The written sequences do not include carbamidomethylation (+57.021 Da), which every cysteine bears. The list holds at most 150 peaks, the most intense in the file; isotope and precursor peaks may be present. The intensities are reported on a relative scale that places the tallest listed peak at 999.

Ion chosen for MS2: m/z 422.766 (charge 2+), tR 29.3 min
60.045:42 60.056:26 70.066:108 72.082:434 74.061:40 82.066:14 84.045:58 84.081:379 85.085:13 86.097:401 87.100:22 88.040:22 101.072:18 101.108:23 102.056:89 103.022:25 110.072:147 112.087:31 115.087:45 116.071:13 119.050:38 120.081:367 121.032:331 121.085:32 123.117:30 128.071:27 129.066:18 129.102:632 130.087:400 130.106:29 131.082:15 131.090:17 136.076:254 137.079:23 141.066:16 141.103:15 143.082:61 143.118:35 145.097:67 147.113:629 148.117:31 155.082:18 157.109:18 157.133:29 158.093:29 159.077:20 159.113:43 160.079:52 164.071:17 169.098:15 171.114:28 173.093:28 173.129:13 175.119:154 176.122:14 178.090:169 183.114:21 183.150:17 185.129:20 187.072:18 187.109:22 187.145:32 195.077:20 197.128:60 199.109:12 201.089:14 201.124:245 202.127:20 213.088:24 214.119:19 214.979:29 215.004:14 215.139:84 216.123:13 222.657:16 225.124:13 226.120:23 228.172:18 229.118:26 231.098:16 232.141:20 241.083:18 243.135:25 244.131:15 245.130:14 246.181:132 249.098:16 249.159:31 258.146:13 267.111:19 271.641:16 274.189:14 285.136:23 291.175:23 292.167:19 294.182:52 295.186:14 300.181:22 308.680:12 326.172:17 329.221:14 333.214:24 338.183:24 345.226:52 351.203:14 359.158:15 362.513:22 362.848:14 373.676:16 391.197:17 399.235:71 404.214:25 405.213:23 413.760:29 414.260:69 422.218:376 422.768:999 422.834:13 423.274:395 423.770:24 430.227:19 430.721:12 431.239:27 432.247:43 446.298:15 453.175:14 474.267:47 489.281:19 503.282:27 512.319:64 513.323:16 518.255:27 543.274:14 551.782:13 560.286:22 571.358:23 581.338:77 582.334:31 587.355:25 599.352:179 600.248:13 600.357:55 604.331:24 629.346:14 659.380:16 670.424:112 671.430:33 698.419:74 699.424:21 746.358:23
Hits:
- RLELSVK (prob. 0.90)
Modifications: none
Elemental formula: C37H69N11O11
Calculated monoisotopic mass: 843.5178 Da
Share of listed intensity explained: 55%
Cleavages seen: 4 of 6
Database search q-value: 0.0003
From protein: Photosystem I reaction center subunit III (psaF, D1J7A8)
Taxon: Ectocarpus siliculosus
Precursor neutral mass: 843.517 Da
Ions assigned:
m/z 147.11: y1
m/z 246.18: y2
m/z 333.21: y3
m/z 446.30: y4
m/z 399.24: b3
m/z 512.32: b4
m/z 599.35: b5
m/z 300.18: b5^2
m/z 698.42: b6
m/z 129.10: y1-H2O
m/z 130.09: y1-NH3
m/z 228.17: y2-H2O
m/z 215.14: y4-NH3^2
m/z 581.34: b5-H2O
m/z 291.18: b5-H2O^2
m/z 571.36: a5
m/z 670.42: a6
m/z 413.76: precursor-H2O^2
m/z 422.77: precursor^2
m/z 60.05: imm S
m/z 72.08: imm V
m/z 84.05: imm E-H2O
m/z 84.08: imm K-NH3
m/z 86.10: imm L/I
m/z 101.11: imm K
m/z 102.06: imm E
m/z 112.09: imm R-NH3
m/z 85.09: imm K-NH3 isotope
m/z 87.10: imm L/I isotope
m/z 130.11: y1-H2O isotope
m/z 131.09: y1-NH3 isotope
m/z 148.12: y1 isotope
m/z 423.27: precursor^2 isotope
m/z 513.32: b4 isotope
m/z 600.36: b5 isotope
m/z 671.43: a6 isotope
m/z 699.42: b6 isotope

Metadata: Derived from Ectocarpus siliculosus. Sample details: strain: Ec32; material: histones from isolated nuclei; extract: acid-extracted histones, SDS-PAGE gel band, protease digest. Digestion of the proteins employed trypsin. Mass spectrometer: Q Exactive HF-X. Fragmentation method: HCD.